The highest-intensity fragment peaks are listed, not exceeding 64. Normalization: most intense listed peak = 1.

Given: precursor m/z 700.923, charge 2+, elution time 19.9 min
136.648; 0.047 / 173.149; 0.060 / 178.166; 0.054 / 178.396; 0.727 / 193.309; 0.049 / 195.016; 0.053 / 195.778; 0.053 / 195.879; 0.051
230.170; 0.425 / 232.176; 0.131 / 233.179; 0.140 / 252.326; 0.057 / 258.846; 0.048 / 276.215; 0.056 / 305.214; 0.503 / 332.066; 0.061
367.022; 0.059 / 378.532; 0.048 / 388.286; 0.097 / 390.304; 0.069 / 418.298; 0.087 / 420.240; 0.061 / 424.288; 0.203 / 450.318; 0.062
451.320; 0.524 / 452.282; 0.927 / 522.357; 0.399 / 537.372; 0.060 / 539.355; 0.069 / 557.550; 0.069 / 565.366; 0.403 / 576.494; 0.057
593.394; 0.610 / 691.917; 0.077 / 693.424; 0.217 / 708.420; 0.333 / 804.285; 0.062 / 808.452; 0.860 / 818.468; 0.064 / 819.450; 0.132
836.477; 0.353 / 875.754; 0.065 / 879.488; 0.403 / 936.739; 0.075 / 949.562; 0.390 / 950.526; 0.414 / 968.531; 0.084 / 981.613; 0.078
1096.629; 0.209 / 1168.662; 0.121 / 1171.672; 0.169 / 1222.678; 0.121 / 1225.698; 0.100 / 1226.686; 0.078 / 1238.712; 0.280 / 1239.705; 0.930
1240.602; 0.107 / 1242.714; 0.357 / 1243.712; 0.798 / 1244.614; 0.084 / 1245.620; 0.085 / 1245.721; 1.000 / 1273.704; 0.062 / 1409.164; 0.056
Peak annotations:
y1 451.320
y2 522.357
y3 593.394
y4 708.420
y5 836.477
y6 949.562
b1 452.282
b2 565.366
b3 693.424
b4 808.452
b5 879.488
b6 950.526
y5-H2O 818.468
y5-NH3 819.450
a1 424.288
a2 537.372
precursor-H2O(2+) 691.917
intact tag 305.214
What it could be:
1. (tmtpro)-FIQDAAK(tmtpro) 0.99
Modified residues: a TMTpro tag on the N-terminus and a TMTpro tag on K7
Chemical formula: C52[13C]14H107N11[15N]4O17
Calculated monoisotopic mass: 1399.8320 Da
Explained intensity: 47%
Backbone bonds with an ion: 6 of 6
From protein: Tryptophan synthase (TRP5, P00931)
Species: Saccharomyces cerevisiae
Order not fixed by the main ion series: none

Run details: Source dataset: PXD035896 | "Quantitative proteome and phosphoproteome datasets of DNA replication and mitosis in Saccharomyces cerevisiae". Taxonomy: Saccharomyces cerevisiae. Conditions of this sample: strain: W303; material: cells; genotype: wild type; medium: YEPD (yeast extract, peptone, glucose); method: TMT isobaric labelling. For digestion, trypsin was used. For these spectra the fragmentation method was HCD.